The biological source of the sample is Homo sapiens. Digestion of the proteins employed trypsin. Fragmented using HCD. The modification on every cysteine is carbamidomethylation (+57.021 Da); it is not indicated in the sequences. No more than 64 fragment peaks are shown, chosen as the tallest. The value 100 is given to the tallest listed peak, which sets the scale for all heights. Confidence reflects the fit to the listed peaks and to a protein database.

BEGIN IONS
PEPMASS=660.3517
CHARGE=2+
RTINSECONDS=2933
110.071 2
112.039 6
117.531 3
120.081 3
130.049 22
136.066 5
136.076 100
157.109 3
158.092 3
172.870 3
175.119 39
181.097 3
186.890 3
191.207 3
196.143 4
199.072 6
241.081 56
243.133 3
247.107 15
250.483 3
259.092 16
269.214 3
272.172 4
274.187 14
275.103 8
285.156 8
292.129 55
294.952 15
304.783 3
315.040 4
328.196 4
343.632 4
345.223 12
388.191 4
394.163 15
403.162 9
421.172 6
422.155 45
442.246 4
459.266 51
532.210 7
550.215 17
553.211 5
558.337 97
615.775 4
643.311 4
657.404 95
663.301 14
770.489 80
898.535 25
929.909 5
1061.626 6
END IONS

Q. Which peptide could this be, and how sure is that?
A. [Acetyl]-SEYQLVVNAVR (prob. 99%)

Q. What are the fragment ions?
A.
- 130.05: b1
- 136.08: Imm-Y
- 157.11: y1-H2O
- 158.09: y1-NH3
- 175.12: y1
- 241.08: b2-H2O
- 259.09: b2
- 274.19: y2
- 285.16: int VNA
- 292.13: int YQ
- 328.20: y3-NH3
- 345.22: y3
- 394.16: a3
- 403.16: int EYQ-H2O
- 421.17: int EYQ
- 422.16: b3
- 442.25: y4-NH3
- 459.27: y4
- 532.21: b4-H2O
- 550.22: b4
- 558.34: y5
- 657.40: y6
- 663.30: b5
- 770.49: y7
- 898.54: y8
- 1061.63: y9

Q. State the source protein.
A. Suppressor of cytokine signaling 3 (SOCS3, O14543), residues 29 to 39.

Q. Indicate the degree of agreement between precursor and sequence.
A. The calculated m/z equals 660.3513; accordingly, the error equals +0.6 ppm.

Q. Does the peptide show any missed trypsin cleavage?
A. There are none.

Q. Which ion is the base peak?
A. The annotation at m/z 136.076 is Imm-Y, which stands for the immonium ion of tyrosine.